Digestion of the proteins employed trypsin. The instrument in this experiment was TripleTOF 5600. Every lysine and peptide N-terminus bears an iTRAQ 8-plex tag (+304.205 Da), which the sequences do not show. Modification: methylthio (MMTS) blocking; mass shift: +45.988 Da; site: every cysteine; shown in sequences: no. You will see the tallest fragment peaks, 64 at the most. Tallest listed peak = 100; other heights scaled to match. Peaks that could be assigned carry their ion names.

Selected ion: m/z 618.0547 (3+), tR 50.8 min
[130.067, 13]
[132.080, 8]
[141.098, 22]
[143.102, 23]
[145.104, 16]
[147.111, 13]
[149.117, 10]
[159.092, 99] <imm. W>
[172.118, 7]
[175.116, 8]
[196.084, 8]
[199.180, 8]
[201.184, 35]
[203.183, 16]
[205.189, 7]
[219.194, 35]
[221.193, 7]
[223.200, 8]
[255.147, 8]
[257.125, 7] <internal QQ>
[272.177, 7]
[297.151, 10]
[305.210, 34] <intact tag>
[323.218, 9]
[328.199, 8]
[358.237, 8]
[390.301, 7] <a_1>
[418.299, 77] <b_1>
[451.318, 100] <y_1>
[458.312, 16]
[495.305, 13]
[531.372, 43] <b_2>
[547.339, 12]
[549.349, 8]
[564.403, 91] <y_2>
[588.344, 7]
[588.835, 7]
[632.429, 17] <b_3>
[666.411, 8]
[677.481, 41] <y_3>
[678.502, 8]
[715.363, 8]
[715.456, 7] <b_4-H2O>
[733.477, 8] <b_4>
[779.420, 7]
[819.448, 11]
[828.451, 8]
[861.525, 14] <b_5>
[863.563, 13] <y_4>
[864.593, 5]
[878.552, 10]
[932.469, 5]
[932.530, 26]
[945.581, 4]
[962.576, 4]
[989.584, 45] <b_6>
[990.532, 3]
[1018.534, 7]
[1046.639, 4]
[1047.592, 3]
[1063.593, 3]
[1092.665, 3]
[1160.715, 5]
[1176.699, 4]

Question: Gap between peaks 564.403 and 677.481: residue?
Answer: The observed gap, 113.078, agrees with the residue mass of leucine or isoleucine (L/I), 113.084.

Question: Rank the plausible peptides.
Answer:
- LITTQQWLIK [secure]

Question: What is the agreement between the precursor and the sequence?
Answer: Since the calculated m/z is 618.0554, the error works out to -1.1 ppm.

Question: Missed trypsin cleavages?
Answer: There are none.

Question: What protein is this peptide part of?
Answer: ATP synthase F(0) complex subunit a (MT-ATP6, P00846), residues 42 to 51.

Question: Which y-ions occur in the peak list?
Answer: y1, y2, y3 and y4.